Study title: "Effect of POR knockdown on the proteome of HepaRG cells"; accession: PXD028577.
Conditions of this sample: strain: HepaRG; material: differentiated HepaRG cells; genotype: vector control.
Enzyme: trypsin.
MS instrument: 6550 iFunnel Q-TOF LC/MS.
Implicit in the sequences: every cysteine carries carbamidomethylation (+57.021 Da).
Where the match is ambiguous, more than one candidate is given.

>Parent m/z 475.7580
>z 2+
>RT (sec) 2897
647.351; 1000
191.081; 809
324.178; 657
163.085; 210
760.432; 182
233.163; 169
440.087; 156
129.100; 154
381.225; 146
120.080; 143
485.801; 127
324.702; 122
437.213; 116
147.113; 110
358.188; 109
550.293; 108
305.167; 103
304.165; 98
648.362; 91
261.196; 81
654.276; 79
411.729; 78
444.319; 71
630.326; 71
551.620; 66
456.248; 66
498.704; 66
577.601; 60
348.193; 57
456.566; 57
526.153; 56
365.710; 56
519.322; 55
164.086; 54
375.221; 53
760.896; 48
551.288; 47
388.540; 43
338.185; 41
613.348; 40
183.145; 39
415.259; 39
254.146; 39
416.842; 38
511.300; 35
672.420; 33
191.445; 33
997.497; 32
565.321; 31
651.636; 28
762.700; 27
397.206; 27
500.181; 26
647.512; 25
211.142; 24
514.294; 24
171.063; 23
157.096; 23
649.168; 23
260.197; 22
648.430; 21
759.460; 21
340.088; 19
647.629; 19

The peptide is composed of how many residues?
7 amino acid residues.

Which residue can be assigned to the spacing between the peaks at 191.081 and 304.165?
A difference of 113.084 is observed; it matches leucine or isoleucine (L/I), residue mass 113.084.

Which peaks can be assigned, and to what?
437.213  y_3 +FDR
550.293  y_4 +L
647.351  y_5 +P
324.178  y_5^2+
760.432  y_6 +L
191.081  b_1 +[Carbamyl]-F
304.165  b_2 +L
514.294  b_4 +PL
630.326  y_5-NH3
163.085  a_1
211.142  LP internal
120.080  imm F

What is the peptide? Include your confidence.
[Carbamyl]-FLPLFDR - 90%

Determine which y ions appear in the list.
y3, y4, y5 and y6.

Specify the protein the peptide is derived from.
10 kDa heat shock protein, mitochondrial (HSPE1, P61604), residues 9 to 15.

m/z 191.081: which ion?
m/z 191.081 is assigned as b_1, that is, the first residue (F), charge 1+.